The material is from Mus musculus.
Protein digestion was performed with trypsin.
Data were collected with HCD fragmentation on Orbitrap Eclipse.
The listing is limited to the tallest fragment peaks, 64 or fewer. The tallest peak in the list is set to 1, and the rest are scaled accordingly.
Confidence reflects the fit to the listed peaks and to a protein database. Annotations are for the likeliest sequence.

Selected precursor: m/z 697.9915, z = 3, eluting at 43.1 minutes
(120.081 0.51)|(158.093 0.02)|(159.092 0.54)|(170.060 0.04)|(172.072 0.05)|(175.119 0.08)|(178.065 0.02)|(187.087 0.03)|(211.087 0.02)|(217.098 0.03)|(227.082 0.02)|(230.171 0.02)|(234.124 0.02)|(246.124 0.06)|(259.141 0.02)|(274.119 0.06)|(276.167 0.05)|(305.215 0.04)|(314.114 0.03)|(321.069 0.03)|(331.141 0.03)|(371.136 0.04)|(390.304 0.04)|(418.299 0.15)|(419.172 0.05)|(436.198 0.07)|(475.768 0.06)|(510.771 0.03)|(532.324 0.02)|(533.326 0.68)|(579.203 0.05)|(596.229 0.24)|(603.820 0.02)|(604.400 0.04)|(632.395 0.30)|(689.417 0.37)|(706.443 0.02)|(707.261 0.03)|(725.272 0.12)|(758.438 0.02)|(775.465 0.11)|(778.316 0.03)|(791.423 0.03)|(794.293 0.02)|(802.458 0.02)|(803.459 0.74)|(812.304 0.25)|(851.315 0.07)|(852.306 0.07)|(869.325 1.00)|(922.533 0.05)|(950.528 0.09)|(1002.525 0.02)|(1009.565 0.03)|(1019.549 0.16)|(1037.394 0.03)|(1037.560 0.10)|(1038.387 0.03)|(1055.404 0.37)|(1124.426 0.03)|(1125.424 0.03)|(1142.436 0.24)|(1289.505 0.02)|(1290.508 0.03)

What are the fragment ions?
175.119 = y1 | 276.167 = y2 | 436.198 = y3 | 596.229 = y4 | 725.272 = y5 | 812.304 = y6 | 869.325 = y7 | 1055.404 = y8 | 1142.436 = y9 | 1289.505 = y10 | 418.299 = b1 | 533.326 = b2 | 632.395 = b3 | 689.417 = b4 | 803.459 = b5 | 950.528 = b6 | 1037.560 = b7 | 158.093 = y1-NH3 | 259.141 = y2-NH3 | 419.172 = y3-NH3 | 579.203 = y4-NH3 | 707.261 = y5-H2O | 794.293 = y6-H2O | 851.315 = y7-H2O | 852.306 = y7-NH3 | 1037.394 = y8-H2O | 1038.387 = y8-NH3 | 1124.426 = y9-H2O | 1019.549 = b7-H2O | 390.304 = a1 | 604.400 = a3 | 775.465 = a5 | 922.533 = a6 | 1009.565 = a7 | 172.072 = int(GN) | 246.124 = int(SW-CO) | 274.119 = int(SW) | 321.069 = int(C(+57.02)C(+57.02)) | 331.141 = int(SWG) | 120.081 = Imm-F | 159.092 = Imm-W | 305.215 = intact tag | 1125.424 = y9-H2O isotope | 1290.508 = y10 isotope

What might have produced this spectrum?
(+304.21)-LDVGNFSWGSEC(+57.02)C(+57.02)TR (confidence 0.99)

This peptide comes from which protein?
Small ribosomal subunit protein eS8 (Rps8, P62242), residues 60 to 74.

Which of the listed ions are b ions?
b1, b2, b3, b4, b5, b6 and b7.

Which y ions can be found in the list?
y1, y2, y3, y4, y5, y6, y7, y8, y9 and y10.

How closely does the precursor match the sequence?
The mass error is +2.5 ppm, as the calculated m/z is 697.9898.